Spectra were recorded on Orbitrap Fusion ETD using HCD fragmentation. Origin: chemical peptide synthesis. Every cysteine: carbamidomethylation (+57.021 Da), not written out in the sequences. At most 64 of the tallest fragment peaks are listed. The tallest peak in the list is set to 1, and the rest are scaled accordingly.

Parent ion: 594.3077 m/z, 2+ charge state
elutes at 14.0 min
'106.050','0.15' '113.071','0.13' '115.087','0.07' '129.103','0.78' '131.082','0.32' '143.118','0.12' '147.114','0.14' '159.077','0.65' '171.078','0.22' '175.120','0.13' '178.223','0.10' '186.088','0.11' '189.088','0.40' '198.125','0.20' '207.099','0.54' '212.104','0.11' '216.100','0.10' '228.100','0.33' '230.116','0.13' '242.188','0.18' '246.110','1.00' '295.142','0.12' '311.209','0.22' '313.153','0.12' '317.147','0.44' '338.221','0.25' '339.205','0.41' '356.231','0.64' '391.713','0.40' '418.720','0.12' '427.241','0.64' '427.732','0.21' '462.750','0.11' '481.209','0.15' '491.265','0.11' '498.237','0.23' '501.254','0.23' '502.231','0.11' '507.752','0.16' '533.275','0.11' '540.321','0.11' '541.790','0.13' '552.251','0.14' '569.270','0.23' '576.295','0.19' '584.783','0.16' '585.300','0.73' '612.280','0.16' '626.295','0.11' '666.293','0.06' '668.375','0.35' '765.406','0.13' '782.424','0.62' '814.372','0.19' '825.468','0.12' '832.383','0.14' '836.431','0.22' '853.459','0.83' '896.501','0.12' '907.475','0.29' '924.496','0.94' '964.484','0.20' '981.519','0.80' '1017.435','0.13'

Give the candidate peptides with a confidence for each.
KLNPSQNAAGTS
P(correct): 0.99

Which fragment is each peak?
106.050 [y1] | 131.082 [GT-28 internal] | 159.077 [GT internal] | 186.088 [NA internal] | 189.088 [y2-18] | 207.099 [y2] | 212.104 [NP internal] | 216.100 [SQ internal] | 230.116 [AGT internal] | 242.188 [b2] | 246.110 [y3-18] | 295.142 [PSQ-18 internal] | 313.153 [PSQ internal] | 317.147 [y4-18] | 338.221 [b3-18] | 339.205 [b3-17] | 356.231 [b3] | 391.713 [b7^2+] | 418.720 [b8-17^2+] | 462.750 [b9^2+] | 491.265 [b10^2+] | 498.237 [PSQNA internal] | 502.231 [y6-18] | 533.275 [b11-17^2+] | 540.321 [b5] | 541.790 [b11^2+] | 569.270 [PSQNAA internal] | 585.300 [prec-18^2+] | 668.375 [b6] | 765.406 [b7-17] | 782.424 [b7] | 814.372 [y9-18] | 825.468 [a8] | 832.383 [y9] | 836.431 [b8-17] | 853.459 [b8] | 896.501 [a9] | 907.475 [b9-17] | 924.496 [b9] | 964.484 [b10-17] | 981.519 [b10]